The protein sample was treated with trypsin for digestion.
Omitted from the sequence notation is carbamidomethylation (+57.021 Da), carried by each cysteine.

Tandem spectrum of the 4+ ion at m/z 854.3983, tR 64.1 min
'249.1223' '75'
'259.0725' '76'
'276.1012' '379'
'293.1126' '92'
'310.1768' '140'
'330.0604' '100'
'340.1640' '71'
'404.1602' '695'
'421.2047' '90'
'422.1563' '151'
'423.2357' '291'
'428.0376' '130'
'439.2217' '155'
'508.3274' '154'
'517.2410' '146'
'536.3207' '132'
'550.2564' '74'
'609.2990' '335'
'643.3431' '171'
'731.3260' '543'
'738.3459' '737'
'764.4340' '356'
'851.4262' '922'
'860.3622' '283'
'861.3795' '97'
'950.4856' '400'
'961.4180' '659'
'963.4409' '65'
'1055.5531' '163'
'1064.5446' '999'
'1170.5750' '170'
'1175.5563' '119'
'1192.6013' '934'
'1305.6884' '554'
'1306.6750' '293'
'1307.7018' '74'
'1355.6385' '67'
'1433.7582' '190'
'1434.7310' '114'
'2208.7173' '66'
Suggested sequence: IATHILDYQDEGKVEFFEGNFTEYEEYK (90%)
Precursor error: +0.7 ppm
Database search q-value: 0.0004
Stretches of unproven order: I1-H4, L6-D7, Y8-Q9, E11-F21, Y24-E25, Y27-K28
Fragment annotation: 310.1768: y2, 439.2217: y3, 731.3260: y5, 860.3622: y6, 961.4180: y7, 423.2357: b4, 536.3207: b5, 764.4340: b7, 1055.5531: b9, 1170.5750: b10, 421.2047: y3-18, 550.2564: y4-18, 508.3274: a5, 422.1563: EYE internal